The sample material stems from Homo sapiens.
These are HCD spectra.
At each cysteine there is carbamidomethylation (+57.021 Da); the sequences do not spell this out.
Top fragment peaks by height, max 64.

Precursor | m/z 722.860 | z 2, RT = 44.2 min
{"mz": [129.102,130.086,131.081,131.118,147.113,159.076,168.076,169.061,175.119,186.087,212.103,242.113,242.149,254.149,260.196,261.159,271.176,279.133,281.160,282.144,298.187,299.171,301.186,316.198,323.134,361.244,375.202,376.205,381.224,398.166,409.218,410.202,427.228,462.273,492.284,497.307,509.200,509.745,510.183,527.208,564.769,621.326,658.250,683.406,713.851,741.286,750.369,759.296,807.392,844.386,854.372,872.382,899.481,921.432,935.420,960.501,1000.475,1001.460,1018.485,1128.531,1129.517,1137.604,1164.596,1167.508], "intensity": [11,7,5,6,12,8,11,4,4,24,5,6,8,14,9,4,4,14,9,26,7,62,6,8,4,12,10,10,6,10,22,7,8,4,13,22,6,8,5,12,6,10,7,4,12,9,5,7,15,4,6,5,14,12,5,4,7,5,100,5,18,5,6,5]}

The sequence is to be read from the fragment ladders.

A precursor at m/z 722.860 with charge 2+ means a neutral mass of 1443.705 Da.

Starting from water plus a proton (19.018), the y series reads from the C-terminus:
y1 147.113: +128.095 = K
y2 260.196: +113.083 = L/I
y3 361.244: +101.048 = T
y4 492.284: +131.040 = M
y5 621.326: +129.042 = E
y6 750.369: +129.043 = E
y7 807.392: +57.023 = G
y8 921.432: +114.040 = N
y9 1018.485: +97.053 = P
Step from the final y ion to the whole peptide (MH+): 426.23 = a gap, not read here

b series read N-terminus first; origin at a proton (1.007):
b2 186.087: +185.080 = possibly A + N, or G + Q (order not shown)
b3 299.171: +113.084 = L/I
b4 427.228: +128.057 = Q

Result: [185.080 Da]LQPNGEEMTLK, incomplete where a mass is shown. Each L may be isoleucine.

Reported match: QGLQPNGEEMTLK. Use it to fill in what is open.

- QG: calculated 185.080, observed 185.080
Calculated mass 1443.703 Da; observed 1443.705 Da.

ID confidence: 99%
Fragment annotation:
129.102	y1-H2O
130.086	y1-NH3
147.113	y1
168.076	b2-H2O
169.061	b2-NH3
186.087	b2
212.103	internal-PN
242.149	internal-LQ
260.196	y2
271.176	a3
281.160	b3-H2O
282.144	b3-NH3
299.171	b3
361.244	y3
398.166	internal-PNGE
409.218	b4-H2O
410.202	b4-NH3
427.228	b4
492.284	y4
509.745	y9++
527.208	internal-PNGEE
564.769	y10-H2O++
621.326	y5
658.250	internal-PNGEEM
713.851	precursor-H2O++
750.369	y6
807.392	y7
921.432	y8
935.420	b9-H2O
1000.475	y9-H2O
1001.460	y9-NH3
1018.485	y9
1128.531	y10-H2O
1129.517	y10-NH3
1167.508	b11-H2O